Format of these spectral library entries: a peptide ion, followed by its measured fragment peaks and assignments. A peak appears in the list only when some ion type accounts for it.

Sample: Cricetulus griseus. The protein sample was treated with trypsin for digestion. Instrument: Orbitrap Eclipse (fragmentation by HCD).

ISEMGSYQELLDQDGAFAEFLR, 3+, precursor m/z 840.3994
173.128 154 a2
175.119 541 y1
199.181 89 int(LL-CO)
201.123 239 b2
215.139 94 int(EL-CO)
219.113 87 int(AF)
227.176 94 int(LL)
229.119 126 int(LD)
243.134 95 int(EL)
244.093 245 int(DQ)
258.108 88 int(QE)
288.203 128 y2
292.130 77 int(YQ)
312.156 165 b3-H2O
330.167 172 b3
359.119 90 int(DQD)
416.141 83 int(DQDG)
421.173 85 int(YQE)
435.272 259 y3
564.315 387 y4
587.246 79 b6-H2O
605.262 95 b6
635.352 677 y5
782.420 999 y6
853.455 237 y7
896.380 97 b8
910.479 892 y8
1008.403 99 b9-NH3
1025.507 612 y9
1120.498 111 b10-H2O
1121.504 137 b10-H2O 13C
1136.547 110 y10-NH3
1138.507 222 b10
1153.562 253 y10
1251.587 216 b11
1268.593 535 y11
1381.675 129 y12
1382.680 180 y12 13C
Match probability: 99%